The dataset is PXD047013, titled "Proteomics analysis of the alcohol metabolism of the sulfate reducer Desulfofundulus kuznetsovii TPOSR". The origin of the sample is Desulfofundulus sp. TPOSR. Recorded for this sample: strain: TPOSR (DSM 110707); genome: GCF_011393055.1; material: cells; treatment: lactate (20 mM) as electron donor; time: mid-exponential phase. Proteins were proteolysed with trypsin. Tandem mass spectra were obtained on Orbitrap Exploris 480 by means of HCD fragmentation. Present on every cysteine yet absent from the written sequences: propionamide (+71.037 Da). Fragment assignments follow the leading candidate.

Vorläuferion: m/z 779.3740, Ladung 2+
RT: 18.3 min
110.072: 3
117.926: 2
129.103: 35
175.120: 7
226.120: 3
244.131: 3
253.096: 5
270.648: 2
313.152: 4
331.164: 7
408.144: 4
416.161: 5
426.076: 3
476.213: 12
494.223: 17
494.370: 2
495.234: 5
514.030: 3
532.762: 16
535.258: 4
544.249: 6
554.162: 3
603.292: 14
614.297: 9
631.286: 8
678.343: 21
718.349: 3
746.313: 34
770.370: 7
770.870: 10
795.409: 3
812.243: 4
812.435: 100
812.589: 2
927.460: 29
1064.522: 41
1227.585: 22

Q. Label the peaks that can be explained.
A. 175.120 y1; 812.435 y6; 927.460 y7; 1064.522 y8; 532.762 y8^2+; 1227.585 y9; 614.297 y9^2+; 678.343 y10^2+; 331.164 b3; 494.223 b4; 631.286 b5; 746.313 b6; 795.409 y6-17; 313.152 b3-18; 476.213 b4-18; 603.292 a5; 770.370 prec-18^2+; 244.131 int DK; 253.096 int HD; 416.161 int YHD; 110.072 imm. H; 770.870 prec-18^2+ M+1

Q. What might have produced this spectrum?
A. SDKYHDPYYLTR 0.99

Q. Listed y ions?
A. y1, y6, y7, y8, y9 and y10.

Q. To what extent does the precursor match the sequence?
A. The deviation from the calculated m/z of 779.3703 is +4.8 ppm.

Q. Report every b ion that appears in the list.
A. b3, b4, b5 and b6.

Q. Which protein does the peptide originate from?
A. 4Fe-4S dicluster domain-containing protein (SAMN02745219_00970, A0A1M6DMA9, Desulfofundulus thermosubterraneus), residues 108 to 119.